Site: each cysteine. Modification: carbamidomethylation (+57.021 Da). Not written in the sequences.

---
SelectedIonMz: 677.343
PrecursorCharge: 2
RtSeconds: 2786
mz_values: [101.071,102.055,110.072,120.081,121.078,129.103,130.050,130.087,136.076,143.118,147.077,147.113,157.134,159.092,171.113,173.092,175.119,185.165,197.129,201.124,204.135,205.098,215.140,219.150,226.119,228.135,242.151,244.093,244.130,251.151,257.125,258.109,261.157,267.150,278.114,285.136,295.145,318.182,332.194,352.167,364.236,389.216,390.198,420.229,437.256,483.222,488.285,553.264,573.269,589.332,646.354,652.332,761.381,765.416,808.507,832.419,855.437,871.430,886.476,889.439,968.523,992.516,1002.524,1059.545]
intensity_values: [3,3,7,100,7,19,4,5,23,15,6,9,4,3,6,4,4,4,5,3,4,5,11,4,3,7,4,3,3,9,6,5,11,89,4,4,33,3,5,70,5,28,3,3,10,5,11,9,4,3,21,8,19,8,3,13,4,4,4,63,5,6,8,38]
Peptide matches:
1. FFGLGADGTVGANK (prob. 99%)
Mods: none
Chemical formula: C61H92N16O19
Theoretical neutral mass: 1352.6725 Da
Bonds covered: 12 of 13
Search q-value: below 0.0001
Neutral mass: 1352.671 Da
Order not shown by the fragments: none
What each peak is: imm(F) = 120.081, y1-H2O = 129.103, y1-NH3 = 130.087, int GL-CO = 143.118, y1 = 147.113, int GL = 171.113, int TV = 201.124, int FG = 205.098, int GLG = 228.135, int LGA = 242.151, int GAD = 244.093, y2-NH3 = 244.130, y2 = 261.157, a2 = 267.150, b2 = 295.145, int FGL = 318.182, y3 = 332.194, b3 = 352.167, y4 = 389.216, y5 = 488.285, y6 = 589.332, y7 = 646.354, y8 = 761.381, y9 = 832.419, y10-H2O = 871.430, y10 = 889.439, y11 = 1002.524, y12 = 1059.545

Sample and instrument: Recorded for this sample: organism: mouse cecal microbiota; treatment: 100% U-13C glucose labelling; medium: deoxygenated M9 medium with 0.3 g/L sodium thioglycolate; setting: anaerobic incubation. Cleaved with trypsin. Fragment spectra were generated by HCD and measured on Orbitrap Fusion Lumos.